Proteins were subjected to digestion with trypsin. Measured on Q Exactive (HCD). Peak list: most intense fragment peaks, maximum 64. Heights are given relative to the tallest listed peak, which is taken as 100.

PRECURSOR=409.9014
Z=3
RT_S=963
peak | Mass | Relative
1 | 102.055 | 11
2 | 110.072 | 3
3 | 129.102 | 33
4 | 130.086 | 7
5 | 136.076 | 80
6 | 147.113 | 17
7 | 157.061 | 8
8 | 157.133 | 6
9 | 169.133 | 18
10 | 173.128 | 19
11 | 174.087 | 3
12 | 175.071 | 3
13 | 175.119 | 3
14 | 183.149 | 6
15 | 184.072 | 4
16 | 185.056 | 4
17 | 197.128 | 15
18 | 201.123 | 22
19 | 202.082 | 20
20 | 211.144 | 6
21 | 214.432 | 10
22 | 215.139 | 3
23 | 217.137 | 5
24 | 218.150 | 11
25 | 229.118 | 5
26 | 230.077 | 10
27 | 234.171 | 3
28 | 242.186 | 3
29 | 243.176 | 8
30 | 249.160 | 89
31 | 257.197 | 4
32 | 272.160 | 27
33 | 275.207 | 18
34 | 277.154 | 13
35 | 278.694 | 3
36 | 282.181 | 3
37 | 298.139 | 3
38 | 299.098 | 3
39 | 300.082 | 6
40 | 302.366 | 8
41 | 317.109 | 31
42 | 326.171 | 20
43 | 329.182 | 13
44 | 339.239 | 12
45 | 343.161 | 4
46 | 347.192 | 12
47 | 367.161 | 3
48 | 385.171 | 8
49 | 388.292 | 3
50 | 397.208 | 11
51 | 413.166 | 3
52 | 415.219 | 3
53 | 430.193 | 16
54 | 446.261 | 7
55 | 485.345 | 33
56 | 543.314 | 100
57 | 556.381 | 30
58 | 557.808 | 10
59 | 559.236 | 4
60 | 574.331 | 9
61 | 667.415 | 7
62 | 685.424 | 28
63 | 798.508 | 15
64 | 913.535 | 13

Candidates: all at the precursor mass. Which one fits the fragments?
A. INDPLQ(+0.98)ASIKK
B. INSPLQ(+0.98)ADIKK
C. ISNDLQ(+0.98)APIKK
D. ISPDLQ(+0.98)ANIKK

Choice C (ISNDLQ(+0.98)APIKK). How many b and y ions match? 5 for A, 5 for B, 13 for C and 5 for D.

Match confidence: 0.99
Fragment assignments: y1-H2O (129.102) | y1-NH3 (130.086) | y1 (147.113) | a2 (173.128) | b2 (201.123) | y4^2 (243.176) | y2-H2O (257.197) | y2 (275.207) | y5^2 (278.694) | int. API (282.181) | b3-NH3 (298.139) | int. SND-H2O (299.098) | int. SND (317.109) | int. PIK (339.239) | int. NDL (343.161) | y3 (388.292) | b4-NH3 (413.166) | b4 (430.193) | y4 (485.345) | y5 (556.381) | y10^2 (557.808) | y6 (685.424) | y7 (798.508) | y8 (913.535)